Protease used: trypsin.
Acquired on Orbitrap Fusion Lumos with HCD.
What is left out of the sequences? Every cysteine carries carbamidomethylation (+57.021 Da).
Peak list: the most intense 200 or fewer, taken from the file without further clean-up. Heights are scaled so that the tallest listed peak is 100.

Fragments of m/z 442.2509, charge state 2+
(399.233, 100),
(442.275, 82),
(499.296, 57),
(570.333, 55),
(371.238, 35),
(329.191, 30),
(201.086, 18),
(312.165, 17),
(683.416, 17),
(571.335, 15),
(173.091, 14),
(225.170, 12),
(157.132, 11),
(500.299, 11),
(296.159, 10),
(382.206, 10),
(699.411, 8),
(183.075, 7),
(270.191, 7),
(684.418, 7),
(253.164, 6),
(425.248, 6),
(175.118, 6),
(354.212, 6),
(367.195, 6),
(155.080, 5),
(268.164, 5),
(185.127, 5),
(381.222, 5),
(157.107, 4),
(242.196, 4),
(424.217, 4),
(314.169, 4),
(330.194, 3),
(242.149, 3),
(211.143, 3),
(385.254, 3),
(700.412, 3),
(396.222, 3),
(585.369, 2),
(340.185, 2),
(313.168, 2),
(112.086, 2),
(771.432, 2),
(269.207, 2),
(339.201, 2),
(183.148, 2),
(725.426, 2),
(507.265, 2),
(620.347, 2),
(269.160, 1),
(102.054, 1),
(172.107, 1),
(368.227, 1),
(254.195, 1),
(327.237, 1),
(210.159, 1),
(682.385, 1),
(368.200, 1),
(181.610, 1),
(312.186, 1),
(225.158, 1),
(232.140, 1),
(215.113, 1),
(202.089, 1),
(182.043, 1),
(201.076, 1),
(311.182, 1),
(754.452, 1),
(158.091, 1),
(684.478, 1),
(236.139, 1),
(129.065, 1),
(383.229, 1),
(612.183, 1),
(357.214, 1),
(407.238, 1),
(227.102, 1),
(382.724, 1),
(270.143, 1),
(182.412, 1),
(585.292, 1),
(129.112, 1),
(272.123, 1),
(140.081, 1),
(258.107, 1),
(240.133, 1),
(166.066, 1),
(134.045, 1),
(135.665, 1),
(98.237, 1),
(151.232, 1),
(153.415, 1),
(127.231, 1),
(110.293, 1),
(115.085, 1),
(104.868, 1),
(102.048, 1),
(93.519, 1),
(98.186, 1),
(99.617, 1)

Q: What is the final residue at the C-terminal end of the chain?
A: Arginine [R].

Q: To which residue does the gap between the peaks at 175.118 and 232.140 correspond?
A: With a residue mass of 57.021, glycine (G) matches the gap of 57.022.

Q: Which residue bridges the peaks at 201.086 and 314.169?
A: The gap amounts to 113.083; the matching residue is leucine or isoleucine (L/I) at residue mass 113.084.

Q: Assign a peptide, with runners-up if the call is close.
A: EALAGLPGR - 0.99

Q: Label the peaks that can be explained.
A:
- 102.054: a1
- 112.086: immonium R-NH3
- 129.065: internal AG
- 129.112: immonium R
- 155.080: internal PG
- 157.107: y1-H2O
- 157.132: internal AL-CO
- 158.091: y1-NH3
- 173.091: a2
- 175.118: y1
- 183.075: b2-H2O
- 183.148: internal LP-CO
- 185.127: internal AL
- 201.086: b2
- 202.089: b2 M+1
- 211.143: internal LP
- 215.113: y2-NH3
- 232.140: y2
- 242.149: internal LAG
- 268.164: internal GLP
- 296.159: b3-H2O
- 311.182: y3-H2O
- 312.165: y3-NH3
- 313.168: y3-NH3 M+1
- 314.169: b3
- 329.191: y3
- 330.194: y3 M+1
- 339.201: internal AGLP
- 367.195: b4-H2O
- 368.200: b4-H2O M+1
- 424.217: b5-H2O
- 425.248: y4-NH3
- 499.296: y5
- 500.299: y5 M+1
- 570.333: y6
- 571.335: y6 M+1
- 683.416: y7
- 684.418: y7 M+1
- 754.452: y8

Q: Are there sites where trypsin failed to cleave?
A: None present.

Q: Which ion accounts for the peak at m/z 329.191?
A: m/z 329.191 is identified as y3, representing the last 3 residues (PGR), charge 1+.